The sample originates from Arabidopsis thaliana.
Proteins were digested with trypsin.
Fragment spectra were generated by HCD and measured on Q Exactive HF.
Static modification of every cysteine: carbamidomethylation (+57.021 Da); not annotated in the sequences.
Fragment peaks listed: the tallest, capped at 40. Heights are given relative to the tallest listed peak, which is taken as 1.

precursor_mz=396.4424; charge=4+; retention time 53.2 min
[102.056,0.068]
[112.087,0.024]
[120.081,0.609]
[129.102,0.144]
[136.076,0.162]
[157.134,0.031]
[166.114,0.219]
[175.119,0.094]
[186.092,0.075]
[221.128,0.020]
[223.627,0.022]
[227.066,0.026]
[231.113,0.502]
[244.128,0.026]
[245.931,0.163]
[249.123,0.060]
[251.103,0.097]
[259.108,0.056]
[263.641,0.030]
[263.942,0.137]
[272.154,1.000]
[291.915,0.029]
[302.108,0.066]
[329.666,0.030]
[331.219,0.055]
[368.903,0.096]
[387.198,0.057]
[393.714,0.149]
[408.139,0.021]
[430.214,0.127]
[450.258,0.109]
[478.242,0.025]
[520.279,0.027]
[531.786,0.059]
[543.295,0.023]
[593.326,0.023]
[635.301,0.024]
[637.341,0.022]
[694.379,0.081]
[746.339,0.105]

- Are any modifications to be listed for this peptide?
  No modification to report.

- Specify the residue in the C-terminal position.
  R (arginine).

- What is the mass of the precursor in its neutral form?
  1581.740 Da, from (m/z − 1.00728) × 4.

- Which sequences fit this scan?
  EFEDYIKDPDRR [99%]

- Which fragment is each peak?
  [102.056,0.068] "a1"
[112.087,0.024] "imm R-NH3"
[120.081,0.609] "imm F"
[129.102,0.144] "?"
[136.076,0.162] "imm Y"
[157.134,0.031] "?"
[166.114,0.219] "y2(2+)"
[175.119,0.094] "y1"
[186.092,0.075] "?"
[221.128,0.020] "?"
[223.627,0.022] "y3(2+)"
[227.066,0.026] "?"
[231.113,0.502] "?"
[244.128,0.026] "internal KD"
[245.931,0.163] "?"
[249.123,0.060] "a2"
[251.103,0.097] "?"
[259.108,0.056] "b2-H2O"
[263.641,0.030] "y4-NH3(2+)"
[263.942,0.137] "?"
[272.154,1.000] "y4(2+)"
[291.915,0.029] "?"
[302.108,0.066] "?"
[329.666,0.030] "y5(2+)"
[331.219,0.055] "y2"
[368.903,0.096] "?"
[387.198,0.057] "?"
[393.714,0.149] "y6(2+)"
[408.139,0.021] "internal EDY"
[430.214,0.127] "?"
[450.258,0.109] "y7(2+)"
[478.242,0.025] "?"
[520.279,0.027] "internal DYIK"
[531.786,0.059] "y8(2+)"
[543.295,0.023] "y4"
[593.326,0.023] "?"
[635.301,0.024] "?"
[637.341,0.022] "?"
[694.379,0.081] "?"
[746.339,0.105] "?"

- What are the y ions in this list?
  y1, y2, y3, y4, y5, y6, y7 and y8.